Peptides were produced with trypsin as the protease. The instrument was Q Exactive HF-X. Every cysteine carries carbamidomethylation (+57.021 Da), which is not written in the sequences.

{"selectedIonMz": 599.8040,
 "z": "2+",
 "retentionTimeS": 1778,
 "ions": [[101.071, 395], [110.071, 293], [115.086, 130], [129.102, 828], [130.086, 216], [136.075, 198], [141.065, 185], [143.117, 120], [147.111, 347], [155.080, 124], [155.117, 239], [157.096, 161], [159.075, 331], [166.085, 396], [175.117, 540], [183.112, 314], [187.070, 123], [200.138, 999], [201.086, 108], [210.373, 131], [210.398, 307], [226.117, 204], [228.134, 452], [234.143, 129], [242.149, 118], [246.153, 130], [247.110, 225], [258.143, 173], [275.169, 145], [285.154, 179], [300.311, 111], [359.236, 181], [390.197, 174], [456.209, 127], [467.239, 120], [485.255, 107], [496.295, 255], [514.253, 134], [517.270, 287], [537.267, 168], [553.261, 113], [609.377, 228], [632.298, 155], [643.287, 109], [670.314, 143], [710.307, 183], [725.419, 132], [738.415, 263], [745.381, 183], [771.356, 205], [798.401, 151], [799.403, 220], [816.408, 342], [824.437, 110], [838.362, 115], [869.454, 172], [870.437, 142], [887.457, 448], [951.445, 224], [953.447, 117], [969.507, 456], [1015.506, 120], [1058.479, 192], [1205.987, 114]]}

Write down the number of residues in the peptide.
The peptide has 11 residues.

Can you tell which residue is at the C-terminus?
R = arginine.

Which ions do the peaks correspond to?
y1 = 175.12, y2 = 246.15, y3 = 359.24, y4 = 496.30, y5 = 609.38, y6 = 738.42, y7 = 869.45, b2 = 159.08, b9 = 953.45, b2-18 = 141.07, immonium H = 110.07

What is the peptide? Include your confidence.
GTGNMELHLAR [0.99]
Likely also present: NIGISAHIDAGK [z=2] - y1 = 147.11, b2 = 228.13, y3 = 275.17, b3 = 285.15, y4 = 390.20, y8 = 798.40